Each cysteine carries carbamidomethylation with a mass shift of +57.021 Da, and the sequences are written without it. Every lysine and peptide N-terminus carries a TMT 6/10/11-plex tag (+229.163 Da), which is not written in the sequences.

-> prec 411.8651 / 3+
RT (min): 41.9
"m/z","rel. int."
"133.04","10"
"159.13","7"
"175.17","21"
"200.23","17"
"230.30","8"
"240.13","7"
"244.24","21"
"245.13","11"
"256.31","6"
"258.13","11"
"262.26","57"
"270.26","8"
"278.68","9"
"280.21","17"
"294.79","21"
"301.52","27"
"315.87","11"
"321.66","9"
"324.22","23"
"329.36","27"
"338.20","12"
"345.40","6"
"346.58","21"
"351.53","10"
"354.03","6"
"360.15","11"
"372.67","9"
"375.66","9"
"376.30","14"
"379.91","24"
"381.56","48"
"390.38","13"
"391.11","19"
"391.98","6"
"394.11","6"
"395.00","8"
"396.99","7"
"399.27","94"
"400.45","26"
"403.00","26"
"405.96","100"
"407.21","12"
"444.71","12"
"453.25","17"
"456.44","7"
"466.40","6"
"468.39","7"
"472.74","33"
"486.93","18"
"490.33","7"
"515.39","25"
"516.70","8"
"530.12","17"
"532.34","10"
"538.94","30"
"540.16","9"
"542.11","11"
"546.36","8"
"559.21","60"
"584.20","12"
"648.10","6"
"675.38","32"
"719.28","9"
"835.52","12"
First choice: VWCCHSR
How sure: firm, 99%
Modified residues: only the fixed ones; Elemental formula: C49[13C]4H81N16[15N]O13S2; Monoisotopic mass: 1232.5746 Da; Precursor mass error: -0.9 ppm; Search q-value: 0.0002; From protein: Uncharacterized protein (PAPYR_6715, A0ABQ8UEH8); Taxon: Paratrimastix pyriformis
Fragment assignments: imm. W (159.13); y1 (175.17); y3 2+ (200.23); y2 (262.26); y4 2+ (280.21); b1 (329.36); y5 2+ (360.15); y3 (399.27); y3 isotope (400.45); prec-H2O 3+ (405.96); y6 2+ (453.25); b5 2+ (486.93); b2 (515.39); y4 (559.21); b3 (675.38); y5 (719.28); b4 (835.52)

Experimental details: Sampled organism(s): Paratrimastix pyriformis. Conditions of this sample: material: cells; tmt channels: differential centrifugation subcellular fractions (LOPIT). The protease used was trypsin. Mass spectrometer Orbitrap Fusion, fragmentation CID. Fragments were measured at unit resolution, so match them within 0.5 m/z.